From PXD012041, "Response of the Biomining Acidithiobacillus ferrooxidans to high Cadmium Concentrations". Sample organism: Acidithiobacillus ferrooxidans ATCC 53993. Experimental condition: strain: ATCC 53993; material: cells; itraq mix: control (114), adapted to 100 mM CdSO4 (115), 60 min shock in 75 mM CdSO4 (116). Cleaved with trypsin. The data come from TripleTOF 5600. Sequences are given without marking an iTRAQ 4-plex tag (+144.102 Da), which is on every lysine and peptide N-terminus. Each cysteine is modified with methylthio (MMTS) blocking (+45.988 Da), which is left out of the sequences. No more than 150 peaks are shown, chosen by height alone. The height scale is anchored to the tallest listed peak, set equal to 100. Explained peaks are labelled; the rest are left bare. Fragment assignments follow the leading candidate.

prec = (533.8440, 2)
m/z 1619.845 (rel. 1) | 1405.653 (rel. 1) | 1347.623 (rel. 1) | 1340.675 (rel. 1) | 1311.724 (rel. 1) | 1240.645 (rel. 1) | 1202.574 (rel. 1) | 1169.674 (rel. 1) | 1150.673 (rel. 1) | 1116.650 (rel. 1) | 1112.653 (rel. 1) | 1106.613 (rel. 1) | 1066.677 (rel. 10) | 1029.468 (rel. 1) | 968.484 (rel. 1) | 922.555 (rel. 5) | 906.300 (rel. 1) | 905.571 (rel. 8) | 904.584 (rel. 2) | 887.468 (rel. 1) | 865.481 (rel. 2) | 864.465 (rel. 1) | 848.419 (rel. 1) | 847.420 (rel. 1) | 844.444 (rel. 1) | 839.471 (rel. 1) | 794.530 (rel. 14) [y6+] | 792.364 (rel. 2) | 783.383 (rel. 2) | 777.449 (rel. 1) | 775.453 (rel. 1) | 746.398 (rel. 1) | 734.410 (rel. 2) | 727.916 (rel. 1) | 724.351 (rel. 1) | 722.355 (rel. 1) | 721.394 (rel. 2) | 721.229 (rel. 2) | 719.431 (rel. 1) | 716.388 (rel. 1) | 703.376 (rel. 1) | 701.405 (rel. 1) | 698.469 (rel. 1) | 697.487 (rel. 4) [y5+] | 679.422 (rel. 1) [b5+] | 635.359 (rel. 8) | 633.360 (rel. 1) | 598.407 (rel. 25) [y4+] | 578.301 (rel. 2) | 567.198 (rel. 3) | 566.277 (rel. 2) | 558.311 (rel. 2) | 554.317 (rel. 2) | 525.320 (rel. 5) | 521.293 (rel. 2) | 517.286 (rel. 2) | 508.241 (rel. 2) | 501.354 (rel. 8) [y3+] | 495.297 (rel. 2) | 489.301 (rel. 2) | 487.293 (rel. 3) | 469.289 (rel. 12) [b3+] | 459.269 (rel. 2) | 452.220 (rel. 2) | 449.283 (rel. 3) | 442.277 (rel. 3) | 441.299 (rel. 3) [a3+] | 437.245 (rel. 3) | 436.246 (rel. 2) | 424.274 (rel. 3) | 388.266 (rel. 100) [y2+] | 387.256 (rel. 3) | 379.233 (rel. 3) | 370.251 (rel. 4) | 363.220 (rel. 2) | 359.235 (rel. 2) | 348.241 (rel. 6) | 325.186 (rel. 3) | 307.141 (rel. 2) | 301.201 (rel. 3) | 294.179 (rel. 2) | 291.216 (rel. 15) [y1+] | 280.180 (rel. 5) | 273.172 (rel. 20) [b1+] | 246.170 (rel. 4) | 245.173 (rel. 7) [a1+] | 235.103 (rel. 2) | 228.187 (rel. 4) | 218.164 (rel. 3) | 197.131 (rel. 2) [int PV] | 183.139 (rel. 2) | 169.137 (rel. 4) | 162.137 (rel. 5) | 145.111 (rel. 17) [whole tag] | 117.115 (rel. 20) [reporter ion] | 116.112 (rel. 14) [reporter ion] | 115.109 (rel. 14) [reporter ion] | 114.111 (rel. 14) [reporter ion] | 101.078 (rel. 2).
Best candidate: QPVPLPK, probability 99%
PTMs: only the fixed ones; Bond coverage: 6 of 6; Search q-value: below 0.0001; From protein: Large ribosomal subunit protein uL6 (rplF, B5ELZ4); Neutral mass: 1065.673 Da